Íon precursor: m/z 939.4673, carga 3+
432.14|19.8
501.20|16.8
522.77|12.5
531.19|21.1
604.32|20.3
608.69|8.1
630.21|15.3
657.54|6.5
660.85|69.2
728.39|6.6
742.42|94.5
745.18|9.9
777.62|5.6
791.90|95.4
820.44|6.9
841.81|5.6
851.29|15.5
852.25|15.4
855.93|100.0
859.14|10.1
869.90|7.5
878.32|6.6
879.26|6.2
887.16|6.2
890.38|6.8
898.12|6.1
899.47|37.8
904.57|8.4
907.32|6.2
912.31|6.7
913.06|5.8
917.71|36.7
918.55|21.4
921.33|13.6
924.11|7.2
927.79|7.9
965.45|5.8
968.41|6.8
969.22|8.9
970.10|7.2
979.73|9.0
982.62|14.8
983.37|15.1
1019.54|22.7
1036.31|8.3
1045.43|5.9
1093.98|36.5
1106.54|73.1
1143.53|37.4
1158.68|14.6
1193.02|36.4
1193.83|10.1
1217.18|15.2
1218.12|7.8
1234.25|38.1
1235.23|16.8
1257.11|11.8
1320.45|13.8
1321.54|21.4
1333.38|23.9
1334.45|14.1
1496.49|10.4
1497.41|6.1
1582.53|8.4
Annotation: 432.14 = y3 +QER, 531.19 = y4 +V, 630.21 = y5 +V, 745.18 = y6 +D, 859.14 = y7 +N, 1019.54 = y8 +C(+57.02), 1106.54 = y9 +S, 1234.25 = y10 +Q, 1333.38 = y11 +V, 1496.49 = y12 +Y, 887.16 = y14(2+) +YL, 1158.68 = y19(2+), 501.20 = b2 +(+229.16)-RD, 522.77 = b7(2+), 604.32 = b8(2+) +Y, 1320.45 = b9 +L, 660.85 = b9(2+), 742.42 = b10(2+) +Y, 1582.53 = b11 +V, 791.90 = b11(2+), 855.93 = b12(2+) +Q, 899.47 = b13(2+) +S, 979.73 = b14(2+) +C(+57.02), 1036.31 = b15(2+) +N, 1093.98 = b16(2+) +D, 1143.53 = b17(2+) +V, 1193.02 = b18(2+) +V, 1257.11 = b19(2+) +Q, 1321.54 = b20(2+) +E, 728.39 = y6-NH3, 608.69 = y10-H2O(2+), 890.38 = b13-H2O(2+), 1235.23 = y10 iso1, 1334.45 = y11 iso1, 1497.41 = y12 iso1
Likeliest peptide: (+229.16)-RDPVAFEYLYVQSC(+57.02)NDVVQER
Reliability: confident, 99%
Other contenders: nothing close
Modified residues: a TMT 6/10/11-plex tag on the N-terminus and carbamidomethylation on C14 | Chemical formula: C121[13C]4H191N32[15N]O39S | Theoretical neutral mass: 2815.3802 Da | Mass error: -0.1 ppm | Backbone bonds with an ion: 15 of 20 | Source protein: FERM and PDZ domain-containing protein 4 (Frmpd4, A2AFR3) | Organism: Mus musculus | Measured neutral mass: 2815.380 Da

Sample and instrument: Sample from Mus musculus. The study asks how loss of sacsin, the protein mutated in the inherited cerebellar ataxia ARSACS, causes cellular deficits. Sacsin knockout and wild type human SH-SY5Y cells and mouse primary cortical neurons were profiled by proteome, phosphoproteome, kinome and surfaceome analyses. The single run here is a TMT-multiplexed primary neuron proteome search result that combines both genotypes. Peptides were produced with trypsin as the protease. Note that fragmentation was by CID. Low-resolution MS/MS; allow 0.5 m/z on fragment masses.